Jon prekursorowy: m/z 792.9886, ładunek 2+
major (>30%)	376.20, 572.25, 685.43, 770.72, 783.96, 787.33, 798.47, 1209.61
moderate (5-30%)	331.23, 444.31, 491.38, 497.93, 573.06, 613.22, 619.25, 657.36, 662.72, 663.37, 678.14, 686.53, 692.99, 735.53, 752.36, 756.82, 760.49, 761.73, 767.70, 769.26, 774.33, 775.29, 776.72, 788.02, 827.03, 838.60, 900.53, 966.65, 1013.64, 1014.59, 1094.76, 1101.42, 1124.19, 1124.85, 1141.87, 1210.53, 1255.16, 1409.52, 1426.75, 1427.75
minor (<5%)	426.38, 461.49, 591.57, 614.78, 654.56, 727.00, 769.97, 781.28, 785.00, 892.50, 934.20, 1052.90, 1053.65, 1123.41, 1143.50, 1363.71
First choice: (+229.16)-TIQLLPAQDK(+229.16)
Match probability: 0.99
Elemental formula: C66[13C]8H127N15[15N]2O20
Precursor error: -1.6 ppm
Explained intensity: 60%
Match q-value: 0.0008
Protein: Microtubule-associated protein 1A (MAP1A, P78559)
Measured neutral mass: 1583.963 Da
Order taken from the database: P6-A7
Assigned peaks: b1+ 331.23, y1+ 376.20, b2-H2O+ 426.38, b2+ 444.31, y2+ 491.38, b3+ 572.25, b3+ M+1 573.06, y3+ 619.25, a4+ 657.36, b4+ 685.43, b4+ M+1 686.53, precursor-H2O++ 783.96, y5+ 787.33, b5+ 798.47, y6+ 900.53, b7+ 966.65, y7+ 1013.64, y7+ M+1 1014.59, b8+ 1094.76, b9+ 1209.61, b9+ M+1 1210.53

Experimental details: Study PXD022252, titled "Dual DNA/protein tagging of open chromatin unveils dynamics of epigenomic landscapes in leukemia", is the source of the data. The sample was taken from Homo sapiens. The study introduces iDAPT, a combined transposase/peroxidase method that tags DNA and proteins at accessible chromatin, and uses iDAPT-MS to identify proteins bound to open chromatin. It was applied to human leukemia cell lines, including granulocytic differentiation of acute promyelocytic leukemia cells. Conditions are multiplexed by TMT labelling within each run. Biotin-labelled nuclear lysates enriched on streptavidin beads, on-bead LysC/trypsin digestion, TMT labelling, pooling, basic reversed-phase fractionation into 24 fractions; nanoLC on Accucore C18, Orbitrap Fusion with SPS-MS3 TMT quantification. Conditions of this sample: material: nuclear lysate; extract: streptavidin enrichment of biotin-tagged chromatin proteins. Digested with trypsin. Peptides were fragmented with CID and the spectra were recorded on LTQ Orbitrap. Fragments were measured at unit resolution, so match them within 0.5 m/z.